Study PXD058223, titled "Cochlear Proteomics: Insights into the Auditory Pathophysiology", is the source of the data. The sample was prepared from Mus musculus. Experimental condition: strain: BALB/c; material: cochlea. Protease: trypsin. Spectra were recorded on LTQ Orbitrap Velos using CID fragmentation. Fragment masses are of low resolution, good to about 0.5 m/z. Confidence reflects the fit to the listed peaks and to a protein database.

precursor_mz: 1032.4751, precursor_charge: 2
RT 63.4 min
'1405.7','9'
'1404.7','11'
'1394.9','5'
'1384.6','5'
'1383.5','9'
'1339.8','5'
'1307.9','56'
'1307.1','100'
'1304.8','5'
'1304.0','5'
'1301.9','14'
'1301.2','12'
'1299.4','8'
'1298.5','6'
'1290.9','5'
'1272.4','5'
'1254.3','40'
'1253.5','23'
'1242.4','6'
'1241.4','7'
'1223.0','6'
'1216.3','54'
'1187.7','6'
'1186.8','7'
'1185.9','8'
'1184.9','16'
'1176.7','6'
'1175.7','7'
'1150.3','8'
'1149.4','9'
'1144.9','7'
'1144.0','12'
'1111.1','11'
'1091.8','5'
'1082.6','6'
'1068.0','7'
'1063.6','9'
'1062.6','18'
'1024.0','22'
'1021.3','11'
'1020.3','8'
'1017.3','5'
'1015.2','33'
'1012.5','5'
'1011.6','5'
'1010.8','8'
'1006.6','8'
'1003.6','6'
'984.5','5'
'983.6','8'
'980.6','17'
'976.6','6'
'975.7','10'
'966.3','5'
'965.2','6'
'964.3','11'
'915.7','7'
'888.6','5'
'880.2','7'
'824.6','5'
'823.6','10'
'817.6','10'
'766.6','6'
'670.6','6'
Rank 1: [Carbamidomethyl]-YFDSFGDLSSASAIMGNPK
Estimated confidence: 0.25
Other possibilities: YFDSFGD[Carbamidomethyl]LSSASAIMGNPK (confidence 0.10)
Same sequence; the site is what is uncertain.
Neutral mass: 2062.936 Da
Fragment matches (first sequence):
817.6	y8
888.6	y9
975.7	y10
1062.6	y11
1175.7	y12
1290.9	y13
976.6	y10 isotope
1063.6	y11 isotope